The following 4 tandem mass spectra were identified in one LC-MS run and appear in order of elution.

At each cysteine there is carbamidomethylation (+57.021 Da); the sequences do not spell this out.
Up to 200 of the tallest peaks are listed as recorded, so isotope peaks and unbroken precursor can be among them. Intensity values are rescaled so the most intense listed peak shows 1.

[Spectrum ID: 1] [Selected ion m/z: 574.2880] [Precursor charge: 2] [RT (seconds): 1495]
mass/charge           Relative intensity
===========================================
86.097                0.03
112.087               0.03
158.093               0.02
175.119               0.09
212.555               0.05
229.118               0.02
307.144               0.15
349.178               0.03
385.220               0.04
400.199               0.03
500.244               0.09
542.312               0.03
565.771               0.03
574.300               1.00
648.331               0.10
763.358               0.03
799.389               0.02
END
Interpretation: RLDDLGESSR
Reliability: good
Mods: none; Precursor mass error: -1.3 ppm; Share of listed intensity explained: 31%; Residues the ladder does not order: R1-D3, L5-E7
Ions assigned: 86.097 = immonium L/I | 112.087 = immonium R-NH3 | 158.093 = y1-NH3 | 175.119 = y1 | 229.118 = int(LD) | 349.178 = y3 | 385.220 = b3 | 400.199 = b7²⁺ | 500.244 = b4 | 565.771 = precursor-NH3²⁺ | 648.331 = y6 | 763.358 = y7 | 799.389 = b7

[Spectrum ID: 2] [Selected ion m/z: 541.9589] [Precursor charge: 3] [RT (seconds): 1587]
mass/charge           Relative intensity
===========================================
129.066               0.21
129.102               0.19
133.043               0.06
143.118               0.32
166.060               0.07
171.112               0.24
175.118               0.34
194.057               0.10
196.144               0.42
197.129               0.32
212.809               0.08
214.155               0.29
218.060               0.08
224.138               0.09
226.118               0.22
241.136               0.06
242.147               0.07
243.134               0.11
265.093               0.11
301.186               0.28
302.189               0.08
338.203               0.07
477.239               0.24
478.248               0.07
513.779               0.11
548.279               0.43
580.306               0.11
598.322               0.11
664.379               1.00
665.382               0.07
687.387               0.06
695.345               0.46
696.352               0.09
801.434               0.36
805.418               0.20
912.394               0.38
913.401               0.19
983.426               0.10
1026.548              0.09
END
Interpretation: QILENPQHPYTKR
Reliability: good
Competing matches: EILQNPQHPYTKR, speculative
Mods: none; Precursor mass error: +1.2 ppm; Share of listed intensity explained: 37%; Residues the ladder does not order: Q1-I2, L3-N5, P6-Q7, P9-K12
Ions assigned for the first candidate: 175.118 = y1 | 214.155 = a2 | 224.138 = b2-H2O | 242.147 = b2 | 338.203 = b3-NH3 | 513.779 = y8²⁺ | 580.306 = b5-H2O | 598.322 = b5 | 664.379 = y5 | 665.382 = y5 M+1 | 801.434 = y6 | 805.418 = b7-H2O | 1026.548 = y8
Likely co-fragmented peptide: VAGCFASGTGR (2+), giving 171.112 = b2 | 477.239 = y5 | 548.279 = y6 | 695.345 = y7 | 912.394 = y9

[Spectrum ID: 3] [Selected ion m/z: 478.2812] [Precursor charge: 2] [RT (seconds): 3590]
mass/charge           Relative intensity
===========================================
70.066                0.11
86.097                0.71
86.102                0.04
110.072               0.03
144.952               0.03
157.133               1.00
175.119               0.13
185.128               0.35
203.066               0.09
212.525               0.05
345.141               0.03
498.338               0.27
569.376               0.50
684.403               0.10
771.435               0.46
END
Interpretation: ALSDAPLLR
Reliability: firm
Mods: none; Precursor mass error: -2.1 ppm; Share of listed intensity explained: 96%; Residues the ladder does not order: A1-L2, P6-L8
Ions assigned: 70.066 = immonium P | 86.097 = immonium L/I | 157.133 = a2 | 175.119 = y1 | 185.128 = b2 | 203.066 = int(SD) | 498.338 = y4 | 569.376 = y5 | 684.403 = y6 | 771.435 = y7

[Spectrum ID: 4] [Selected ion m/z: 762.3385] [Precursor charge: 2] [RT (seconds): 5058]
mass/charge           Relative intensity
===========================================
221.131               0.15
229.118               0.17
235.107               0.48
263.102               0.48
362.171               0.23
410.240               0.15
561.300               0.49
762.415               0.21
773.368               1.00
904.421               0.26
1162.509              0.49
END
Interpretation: DFVEEMPDGLESR
Reliability: good
Mods: none; Precursor mass error: +1.0 ppm; Share of listed intensity explained: 63%; Residues the ladder does not order: D1-F2, M6-D8, G9-R13
Ions assigned: 229.118 = int(VE) | 235.107 = a2 | 263.102 = b2 | 362.171 = b3 | 561.300 = y5 | 904.421 = y8 | 1162.509 = y10

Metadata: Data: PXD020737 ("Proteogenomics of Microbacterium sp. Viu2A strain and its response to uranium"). Sample organism: Microbacterium sp. Proteins separated briefly by SDS-PAGE, excised as polyacrylamide bands, trypsin-digested; peptides analysed by nanoLC-MS/MS on a Q Exactive HF with a 180-min gradient. Sample conditions: strain: Viu2A. enzyme=trypsin. The spectra were recorded on Q Exactive HF.